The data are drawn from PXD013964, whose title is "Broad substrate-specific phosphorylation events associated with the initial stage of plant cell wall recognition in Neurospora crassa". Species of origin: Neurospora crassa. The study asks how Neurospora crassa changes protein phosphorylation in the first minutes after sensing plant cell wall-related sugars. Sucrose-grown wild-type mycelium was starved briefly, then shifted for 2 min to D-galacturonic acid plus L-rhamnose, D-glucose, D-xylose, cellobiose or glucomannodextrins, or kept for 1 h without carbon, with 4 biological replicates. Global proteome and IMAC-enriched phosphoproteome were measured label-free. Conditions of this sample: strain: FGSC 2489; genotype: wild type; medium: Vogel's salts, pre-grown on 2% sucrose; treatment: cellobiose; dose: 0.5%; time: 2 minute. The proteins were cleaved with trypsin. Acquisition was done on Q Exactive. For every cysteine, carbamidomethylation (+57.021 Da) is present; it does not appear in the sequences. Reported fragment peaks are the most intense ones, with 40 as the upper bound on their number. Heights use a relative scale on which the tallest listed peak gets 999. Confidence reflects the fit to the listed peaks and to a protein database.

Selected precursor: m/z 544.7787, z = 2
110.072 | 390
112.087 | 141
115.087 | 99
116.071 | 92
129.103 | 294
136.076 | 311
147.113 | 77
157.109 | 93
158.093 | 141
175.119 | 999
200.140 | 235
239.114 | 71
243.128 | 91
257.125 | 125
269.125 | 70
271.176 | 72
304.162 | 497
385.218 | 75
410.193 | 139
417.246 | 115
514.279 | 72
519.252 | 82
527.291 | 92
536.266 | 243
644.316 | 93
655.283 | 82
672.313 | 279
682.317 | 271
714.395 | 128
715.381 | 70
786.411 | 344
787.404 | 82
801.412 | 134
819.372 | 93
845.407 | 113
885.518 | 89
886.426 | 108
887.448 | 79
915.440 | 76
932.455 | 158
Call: RMSPAEIER 99%
Modifications: none; Chemical formula: C44H77N15O15S; Bond coverage: 5 of 8; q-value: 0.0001; Source protein: Mitochondrial-processing peptidase subunit beta (pep, P11913); Protein positions: 419-427; Neutral mass: 1087.543 Da; Residues whose order the peaks leave open: S3-E6
Explained peaks:
112.087: R-NH3 immonium
157.109: y1-H2O
158.093: y1-NH3
175.119: y1
304.162: y2
417.246: y3
536.266: prec-NH3++
644.316: a6
655.283: b6-NH3
672.313: b6
801.412: y7
932.455: y8